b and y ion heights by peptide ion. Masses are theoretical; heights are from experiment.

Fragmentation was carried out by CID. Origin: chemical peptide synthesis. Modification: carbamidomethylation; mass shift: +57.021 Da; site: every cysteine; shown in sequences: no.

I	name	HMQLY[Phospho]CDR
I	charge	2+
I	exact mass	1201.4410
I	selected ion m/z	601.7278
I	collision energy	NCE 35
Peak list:
(269.107, 100) b2
(806.290, 84) y5
(1065.389, 71) y7
(1028.337, 55) b7
(693.206, 45) y4
(533.198, 38) y7²⁺
(510.249, 18) b4
(934.349, 14) y6
(397.165, 13) b3
(753.279, 12) b5
(450.177, 11) y3
(175.119, 8) y1
(514.672, 3) b7²⁺
(913.310, 3) b6
(290.146, 2) y2
(403.649, 2) y5²⁺
(467.678, 2) y6²⁺
END

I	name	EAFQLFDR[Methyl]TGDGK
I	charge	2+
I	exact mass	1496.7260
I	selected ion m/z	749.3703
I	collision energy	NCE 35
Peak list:
(1294.606, 100) b11
(647.347, 49) y6
(909.442, 40) y8
(1022.527, 31) y9
(649.330, 26) y11²⁺
(851.393, 14) b7
(1179.579, 14) b10
(762.374, 13) y7
(1351.628, 12) b12
(477.230, 10) y5
(684.849, 9) y12²⁺
(1021.510, 9) b8
(1122.558, 9) b9
(589.298, 8) b5
(319.161, 6) y3
(575.796, 6) y10²⁺
(376.183, 5) y4
(476.214, 5) b4
(736.366, 5) b6
(1150.585, 5) y10
(348.155, 4) b3
(561.783, 4) b9²⁺
(511.767, 3) y9²⁺
(676.318, 3) b12²⁺
(455.225, 2) y8²⁺
(590.293, 2) b10²⁺
(1297.654, 2) y11
END

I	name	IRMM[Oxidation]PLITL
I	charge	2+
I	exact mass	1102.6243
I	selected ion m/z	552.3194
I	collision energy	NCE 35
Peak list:
(486.772, 100) b8²⁺
(871.489, 84) b7
(233.150, 41) y2
(436.248, 20) b7²⁺
(758.405, 15) b6
(972.537, 6) b8
(346.234, 5) y3
(379.706, 5) b6²⁺
(270.192, 2) b2
(495.777, 2) y8²⁺
(834.446, 2) y7
(401.233, 1) b3
END

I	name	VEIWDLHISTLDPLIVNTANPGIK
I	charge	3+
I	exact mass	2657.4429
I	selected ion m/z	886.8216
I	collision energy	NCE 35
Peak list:
(1123.097, 100) b20²⁺
(913.510, 93) y9
(873.477, 81) b15²⁺
(814.442, 73) y8
(1066.092, 56) y20²⁺
(414.271, 55) y4
(816.935, 51) b14²⁺
(1030.557, 50) b18²⁺
(599.351, 49) y6
(1256.676, 49) b23²⁺
(528.282, 46) b4
(923.011, 45) b16²⁺
(1422.726, 36) b12
(1307.699, 35) b11
(618.869, 23) y12²⁺
(700.399, 23) y7
(711.867, 19) b12²⁺
(1026.594, 17) y10
(1236.731, 13) y12
(980.033, 12) b17²⁺
(760.393, 10) b13²⁺
(1008.578, 10) y19²⁺
(1351.758, 10) y13
(676.383, 7) y13²⁺
(1006.536, 7) b8
(1194.615, 7) b10
(1093.568, 6) b9
(1632.863, 5) b14
(597.811, 4) b10²⁺
(654.353, 4) b11²⁺
(756.393, 4) b6
(952.036, 4) y18²⁺
(1159.131, 4) y21²⁺
(1215.673, 4) y22²⁺
(1745.947, 4) b15
(317.218, 3) y3
(457.259, 3) y9²⁺
(513.801, 3) y10²⁺
(1139.678, 3) y11
(1200.134, 3) b22²⁺
(1845.016, 3) b16
(342.202, 2) b3
(643.309, 2) b5
(826.965, 2) y16²⁺
(893.452, 2) b7
(1171.623, 2) b21²⁺
(570.343, 1) y11²⁺
(783.448, 1) y15²⁺
END